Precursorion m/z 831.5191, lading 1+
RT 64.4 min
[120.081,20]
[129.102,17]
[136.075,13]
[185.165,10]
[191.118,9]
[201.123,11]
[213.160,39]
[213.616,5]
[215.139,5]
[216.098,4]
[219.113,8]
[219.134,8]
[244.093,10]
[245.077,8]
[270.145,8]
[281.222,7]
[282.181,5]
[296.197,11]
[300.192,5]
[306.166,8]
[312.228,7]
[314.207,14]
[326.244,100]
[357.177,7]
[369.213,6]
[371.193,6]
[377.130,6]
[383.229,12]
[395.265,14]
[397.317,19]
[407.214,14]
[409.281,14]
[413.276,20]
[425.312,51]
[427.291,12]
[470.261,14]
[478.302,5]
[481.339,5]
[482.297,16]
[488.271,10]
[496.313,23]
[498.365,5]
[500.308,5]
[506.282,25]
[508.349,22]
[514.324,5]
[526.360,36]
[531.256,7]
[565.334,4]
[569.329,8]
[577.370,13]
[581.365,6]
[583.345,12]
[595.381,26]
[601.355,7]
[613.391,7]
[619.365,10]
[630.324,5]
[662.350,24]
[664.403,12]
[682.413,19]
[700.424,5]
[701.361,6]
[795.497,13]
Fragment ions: 219.134 y2 | 306.166 y3 | 407.214 y4 | 506.282 y5 | 619.365 y6 | 213.160 b2 | 326.244 b3 | 425.312 b4 | 526.360 b5 | 613.391 b6 | 700.424 b7 | 201.123 y2-18 | 488.271 y5-18 | 601.355 y6-18 | 508.349 b5-18 | 595.381 b6-18 | 682.413 b7-18 | 185.165 a2 | 397.317 a4 | 498.365 a5 | 296.197 int(IVT-18) | 314.207 int(IVT) | 427.291 int(IIVT)
Top candidate: VIIVTSSL
How sure: 85%
Could also be: none close
Formula: C38H70N8O12
Calculated monoisotopic mass: 830.5113 Da
Share of listed intensity explained: 54%
Bonds covered: 6 of 7
Neutral mass: 830.512 Da
Stretches of unproven order: V1-I2

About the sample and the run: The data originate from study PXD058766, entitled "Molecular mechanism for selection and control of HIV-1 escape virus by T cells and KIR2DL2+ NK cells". The study's record names Homo sapiens and Human immunodeficiency virus 1. Digestion protocol: none (no protease). The peptides were measured on Q Exactive HF.